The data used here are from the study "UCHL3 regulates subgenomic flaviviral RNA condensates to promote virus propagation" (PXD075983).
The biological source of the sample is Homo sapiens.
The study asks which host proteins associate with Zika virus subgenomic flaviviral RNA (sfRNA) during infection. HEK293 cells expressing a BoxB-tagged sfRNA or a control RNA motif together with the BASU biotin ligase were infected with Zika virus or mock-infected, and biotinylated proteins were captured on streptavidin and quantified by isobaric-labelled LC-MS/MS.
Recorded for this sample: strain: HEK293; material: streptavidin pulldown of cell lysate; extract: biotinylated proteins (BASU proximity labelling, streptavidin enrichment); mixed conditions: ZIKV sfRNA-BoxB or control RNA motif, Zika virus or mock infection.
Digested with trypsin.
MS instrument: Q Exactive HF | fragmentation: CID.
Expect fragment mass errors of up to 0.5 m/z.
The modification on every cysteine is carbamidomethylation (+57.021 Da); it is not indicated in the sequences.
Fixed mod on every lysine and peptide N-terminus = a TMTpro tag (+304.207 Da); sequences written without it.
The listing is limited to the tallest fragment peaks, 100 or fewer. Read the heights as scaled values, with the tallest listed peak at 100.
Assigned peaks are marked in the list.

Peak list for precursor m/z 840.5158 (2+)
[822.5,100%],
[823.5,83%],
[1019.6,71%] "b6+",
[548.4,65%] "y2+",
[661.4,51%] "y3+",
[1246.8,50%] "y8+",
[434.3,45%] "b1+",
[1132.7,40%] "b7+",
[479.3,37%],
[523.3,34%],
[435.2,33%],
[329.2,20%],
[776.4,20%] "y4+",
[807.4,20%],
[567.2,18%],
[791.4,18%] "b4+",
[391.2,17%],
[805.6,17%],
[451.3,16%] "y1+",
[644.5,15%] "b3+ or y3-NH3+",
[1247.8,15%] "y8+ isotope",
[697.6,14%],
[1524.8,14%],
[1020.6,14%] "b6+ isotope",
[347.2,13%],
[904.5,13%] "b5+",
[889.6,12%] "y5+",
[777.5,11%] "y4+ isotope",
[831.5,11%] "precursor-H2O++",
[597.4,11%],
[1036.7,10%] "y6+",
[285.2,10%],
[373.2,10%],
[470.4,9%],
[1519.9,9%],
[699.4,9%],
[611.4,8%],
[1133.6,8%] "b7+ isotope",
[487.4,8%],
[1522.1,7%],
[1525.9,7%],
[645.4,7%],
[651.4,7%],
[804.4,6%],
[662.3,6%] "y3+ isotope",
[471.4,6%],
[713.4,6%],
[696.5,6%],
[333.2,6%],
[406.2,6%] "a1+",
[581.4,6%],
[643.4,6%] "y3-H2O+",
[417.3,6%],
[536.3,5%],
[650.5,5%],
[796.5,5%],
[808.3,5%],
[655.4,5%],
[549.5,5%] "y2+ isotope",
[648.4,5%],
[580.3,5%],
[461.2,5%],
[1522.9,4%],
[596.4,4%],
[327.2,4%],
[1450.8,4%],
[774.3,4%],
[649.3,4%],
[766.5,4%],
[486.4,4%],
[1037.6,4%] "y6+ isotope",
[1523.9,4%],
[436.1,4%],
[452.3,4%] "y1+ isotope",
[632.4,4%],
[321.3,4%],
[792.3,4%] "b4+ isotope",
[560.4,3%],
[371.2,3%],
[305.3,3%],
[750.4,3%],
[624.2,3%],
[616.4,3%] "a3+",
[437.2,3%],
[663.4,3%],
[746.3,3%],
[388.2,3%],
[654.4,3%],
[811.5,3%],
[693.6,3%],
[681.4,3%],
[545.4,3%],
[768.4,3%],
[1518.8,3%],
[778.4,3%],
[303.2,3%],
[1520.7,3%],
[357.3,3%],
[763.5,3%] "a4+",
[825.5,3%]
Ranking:
#1 EPLFLDLPK [99%]
Monoisotopic mass: 1679.0155 Da | Precursor error: +0.9 ppm | Backbone bonds with an ion: 7 of 8 | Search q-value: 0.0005 | Precursor neutral mass: 1679.017 Da